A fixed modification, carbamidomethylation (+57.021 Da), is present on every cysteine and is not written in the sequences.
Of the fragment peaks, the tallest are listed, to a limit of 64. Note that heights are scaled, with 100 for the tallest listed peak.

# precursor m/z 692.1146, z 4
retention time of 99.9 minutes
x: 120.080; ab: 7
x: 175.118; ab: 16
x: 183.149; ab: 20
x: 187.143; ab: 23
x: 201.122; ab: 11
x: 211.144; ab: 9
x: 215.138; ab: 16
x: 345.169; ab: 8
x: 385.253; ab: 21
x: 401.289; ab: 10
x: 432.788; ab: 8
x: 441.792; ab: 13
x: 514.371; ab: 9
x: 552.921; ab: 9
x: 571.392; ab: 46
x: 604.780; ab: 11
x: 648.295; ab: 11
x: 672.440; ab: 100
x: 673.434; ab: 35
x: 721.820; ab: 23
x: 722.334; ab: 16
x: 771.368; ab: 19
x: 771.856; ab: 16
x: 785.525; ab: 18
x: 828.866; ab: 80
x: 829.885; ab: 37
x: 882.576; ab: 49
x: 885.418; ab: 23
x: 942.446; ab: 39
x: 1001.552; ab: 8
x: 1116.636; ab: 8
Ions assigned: 175.118 y1 | 401.289 y3 | 514.371 y4 | 571.392 y5 | 672.440 y6 | 785.525 y7 | 882.576 y8 | 441.792 y8++ | 345.169 b3 | 942.446 b8 | 604.780 b10++ | 648.295 b11++ | 721.820 b12++ | 771.368 b13++ | 828.866 b14++ | 552.921 b14+++ | 885.418 b15++ | 432.788 y8-H2O++ | 183.149 internal-PL-CO | 187.143 internal-LT-CO | 211.144 internal-PL | 215.138 internal-LT | 120.080 imm(F)
Assignment: GMRPNKEEHESFVDINPLTGIILR (prob. 0.99)
PTMs: none; Molecular formula: C121H197N35O37S; Monoisotopic mass: 2764.4330 Da; Precursor mass error: -1.4 ppm; Explained intensity: 79%; Backbone bonds with an ion: 15 of 23; Protein match: Lysosome membrane protein 2 (Scarb2, P27615); Residues: 355-378; Protein's organism: Rattus norvegicus; Measured neutral mass: 2764.429 Da; Order not fixed by the main ion series: G1-R3, P4-E8, H9-E10

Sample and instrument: Derived from Rattus norvegicus. enzyme=trypsin. The mass spectrometer was Q Exactive.